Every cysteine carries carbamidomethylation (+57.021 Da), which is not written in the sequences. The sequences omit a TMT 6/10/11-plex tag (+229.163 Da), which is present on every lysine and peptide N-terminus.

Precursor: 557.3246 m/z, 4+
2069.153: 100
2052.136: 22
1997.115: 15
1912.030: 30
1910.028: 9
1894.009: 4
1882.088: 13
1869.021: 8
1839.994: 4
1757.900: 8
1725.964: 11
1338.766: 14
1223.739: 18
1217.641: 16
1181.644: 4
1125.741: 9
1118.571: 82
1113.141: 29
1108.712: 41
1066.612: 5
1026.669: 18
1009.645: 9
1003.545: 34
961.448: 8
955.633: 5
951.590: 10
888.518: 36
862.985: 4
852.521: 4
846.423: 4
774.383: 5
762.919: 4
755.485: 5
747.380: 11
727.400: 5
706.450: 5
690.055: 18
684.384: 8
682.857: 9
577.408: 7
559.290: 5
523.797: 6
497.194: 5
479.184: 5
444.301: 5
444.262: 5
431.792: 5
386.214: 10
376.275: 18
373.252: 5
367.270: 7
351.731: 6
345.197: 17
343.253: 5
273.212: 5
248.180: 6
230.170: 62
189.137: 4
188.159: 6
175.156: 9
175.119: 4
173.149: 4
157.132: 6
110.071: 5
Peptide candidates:
1. DKADDDVFEKK - firm
PTMs: only the fixed ones
Calculated monoisotopic mass: 2225.2715 Da
Mass error: -1.0 ppm
Matched intensity: 48%
From protein: Eukaryotic translation initiation factor 4 gamma 3 (Eif4g3, Q80XI3)
Location: 843-853
Neutral mass: 2225.269 Da
Residues whose order the peaks leave open: none
Peak labels:
2069.153: 100 ?
2052.136: 22 ?
1997.115: 15 ?
1912.030: 30 ?
1910.028: 9 ?
1894.009: 4 ?
1882.088: 13 y10
1869.021: 8 ?
1839.994: 4 ?
1757.900: 8 ?
1725.964: 11 ?
1338.766: 14 y7
1223.739: 18 y6
1217.641: 16 b7
1181.644: 4 ?
1125.741: 9 ?
1118.571: 82 b6
1113.141: 29 ?
1108.712: 41 y5
1066.612: 5 ?
1026.669: 18 ?
1009.645: 9 y4
1003.545: 34 b5
961.448: 8 ?
955.633: 5 ?
951.590: 10 ?
888.518: 36 b4
862.985: 4 ?
852.521: 4 ?
846.423: 4 ?
774.383: 5 ?
762.919: 4 y9^2+
755.485: 5 b3-H2O
747.380: 11 b9^2+
727.400: 5 y8^2+
706.450: 5 ?
690.055: 18 ?
684.384: 8 ?
682.857: 9 b8^2+
577.408: 7 ?
559.290: 5 ?
523.797: 6 ?
497.194: 5 ?
479.184: 5 ?
444.301: 5 ?
444.262: 5 ?
431.792: 5 y3^2+
386.214: 10 ?
376.275: 18 y1
373.252: 5 ?
367.270: 7 y2^2+
351.731: 6 b2^2+
345.197: 17 b1
343.253: 5 ?
273.212: 5 ?
248.180: 6 ?
230.170: 62 cleaved tag
189.137: 4 ?
188.159: 6 ?
175.156: 9 ?
175.119: 4 ?
173.149: 4 ?
157.132: 6 ?
110.071: 5 ?

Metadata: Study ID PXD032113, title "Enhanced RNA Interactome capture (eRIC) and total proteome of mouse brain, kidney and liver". Sample from Mus musculus. Recorded for this sample: strain: C57BL/6J; genotype: wild type. Protein cleavage by trypsin. Analysis was carried out on Orbitrap Fusion Lumos.